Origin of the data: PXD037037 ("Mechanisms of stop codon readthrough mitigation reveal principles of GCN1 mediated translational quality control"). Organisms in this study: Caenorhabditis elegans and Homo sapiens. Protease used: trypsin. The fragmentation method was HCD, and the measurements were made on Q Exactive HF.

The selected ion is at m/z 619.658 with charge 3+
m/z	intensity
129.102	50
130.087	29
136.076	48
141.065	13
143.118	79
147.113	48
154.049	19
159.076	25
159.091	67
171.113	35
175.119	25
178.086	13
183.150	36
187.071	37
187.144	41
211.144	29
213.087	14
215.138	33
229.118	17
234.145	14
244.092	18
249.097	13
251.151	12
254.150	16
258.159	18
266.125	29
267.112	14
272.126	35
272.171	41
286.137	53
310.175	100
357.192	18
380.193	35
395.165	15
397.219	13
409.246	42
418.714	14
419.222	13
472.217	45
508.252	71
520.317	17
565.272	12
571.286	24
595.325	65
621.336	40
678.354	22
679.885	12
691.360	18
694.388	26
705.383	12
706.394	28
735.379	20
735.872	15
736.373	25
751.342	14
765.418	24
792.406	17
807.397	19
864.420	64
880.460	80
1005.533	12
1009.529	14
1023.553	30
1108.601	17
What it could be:
* LEHQIGEGIDAVWVYK [secure]
Modifications: none | Chemical formula: C86H129N21O25 | Precursor neutral mass: 1855.952 Da | Order taken from the database: L1-H3
Peak assignments: [(129.102, "y1-H2O"), (130.087, "y1-NH3"), (136.076, "immonium Y"), (143.118, "int(IG-CO)"), (147.113, "y1"), (159.076, "int(GE-CO)"), (159.091, "immonium W"), (171.113, "int(IG)"), (187.071, "int(GE)"), (215.138, "a2"), (229.118, "int(ID)"), (244.092, "int(GEG)"), (266.125, "int(HQ)"), (310.175, "y2"), (357.192, "int(AVW)"), (380.193, "b3"), (395.165, "int(EHQ)"), (409.246, "y3"), (472.217, "int(DAVW)"), (508.252, "b4"), (595.325, "y4"), (621.336, "b5"), (678.354, "b6"), (694.388, "y5"), (765.418, "y6"), (807.397, "b7"), (864.420, "b8"), (880.460, "y7")]